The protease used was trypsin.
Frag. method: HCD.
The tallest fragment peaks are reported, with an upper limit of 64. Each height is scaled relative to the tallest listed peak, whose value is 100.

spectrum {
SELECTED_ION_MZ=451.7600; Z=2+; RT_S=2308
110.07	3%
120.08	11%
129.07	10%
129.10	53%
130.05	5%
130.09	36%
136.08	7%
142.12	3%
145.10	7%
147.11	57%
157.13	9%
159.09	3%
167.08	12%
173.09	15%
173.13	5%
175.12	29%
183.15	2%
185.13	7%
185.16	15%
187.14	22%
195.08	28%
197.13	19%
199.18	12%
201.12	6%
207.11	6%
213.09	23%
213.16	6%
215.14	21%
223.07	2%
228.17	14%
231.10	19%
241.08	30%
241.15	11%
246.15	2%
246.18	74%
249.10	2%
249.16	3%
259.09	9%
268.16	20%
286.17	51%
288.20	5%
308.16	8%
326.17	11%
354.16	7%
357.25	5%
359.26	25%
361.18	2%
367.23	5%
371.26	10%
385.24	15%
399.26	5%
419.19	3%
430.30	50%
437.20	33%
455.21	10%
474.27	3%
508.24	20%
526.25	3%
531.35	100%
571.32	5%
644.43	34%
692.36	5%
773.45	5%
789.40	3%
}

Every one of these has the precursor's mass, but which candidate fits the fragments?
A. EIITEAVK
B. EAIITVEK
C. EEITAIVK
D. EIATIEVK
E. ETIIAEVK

Answer: C

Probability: 99%
Peak identities:
129.10 → y1-H2O
130.09 → y1-NH3
145.10 → TA-CO internal
147.11 → y1
157.13 → AI-CO internal
173.09 → TA internal
185.13 → AI internal
185.16 → IV-CO internal
187.14 → IT-CO internal
197.13 → IT-H2O internal
213.16 → IV internal
215.14 → IT internal
228.17 → y2-H2O
231.10 → a2
241.08 → b2-H2O
246.18 → y2
259.09 → b2
268.16 → ITA-H2O internal
286.17 → ITA internal
354.16 → b3-H2O
359.26 → y3
385.24 → TAIV internal
399.26 → ITAI internal
430.30 → y4
455.21 → b4-H2O
526.25 → b5-H2O
531.35 → y5
644.43 → y6